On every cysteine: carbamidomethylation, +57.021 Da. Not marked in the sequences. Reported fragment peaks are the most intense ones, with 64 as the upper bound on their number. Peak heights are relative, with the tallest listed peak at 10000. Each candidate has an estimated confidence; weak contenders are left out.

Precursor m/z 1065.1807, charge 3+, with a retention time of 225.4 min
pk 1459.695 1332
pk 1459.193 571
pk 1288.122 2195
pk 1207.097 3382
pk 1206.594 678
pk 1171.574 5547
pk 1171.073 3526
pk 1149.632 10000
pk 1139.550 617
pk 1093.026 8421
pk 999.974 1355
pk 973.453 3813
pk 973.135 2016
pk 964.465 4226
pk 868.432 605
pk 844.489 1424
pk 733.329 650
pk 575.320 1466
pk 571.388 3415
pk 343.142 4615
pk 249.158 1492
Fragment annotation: y5 571.388, y8 +GTD 844.489, y11 +PHA 1149.632, y11^2 575.320, y18^2 964.465, y19^2 +A 999.974, y20^2 +W 1093.026, y22^2 +GV 1171.073, y23^2 +A 1206.594, y24^2 +Y 1288.122, y27^2 +PNM 1459.193, a2 249.158, int PNM 343.142, y22^2 isotope 1171.574, y27^2 isotope 1459.695
Proposed peptide: YLPNMYAGVWAGSMCLTEPHAGTDLGIIR (0.90)
Elemental formula: C142H217N37O41S3; Theoretical neutral mass: 3192.5195 Da; Mass error: +0.2 ppm; Matched intensity: 82%; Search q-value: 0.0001; Organism: Pseudomonas putida; Precursor neutral mass: 3192.520 Da

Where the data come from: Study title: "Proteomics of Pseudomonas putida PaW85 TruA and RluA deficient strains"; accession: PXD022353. Sample: Pseudomonas putida KT2440. The sample: strain: PaW85 (KT2440 isogenic); material: whole cells; genotype: rluA deletion; medium: M9 glucose + casamino acids; time: mid-log phase. The protein sample was treated with trypsin for digestion. Spectrometer: LTQ Orbitrap XL.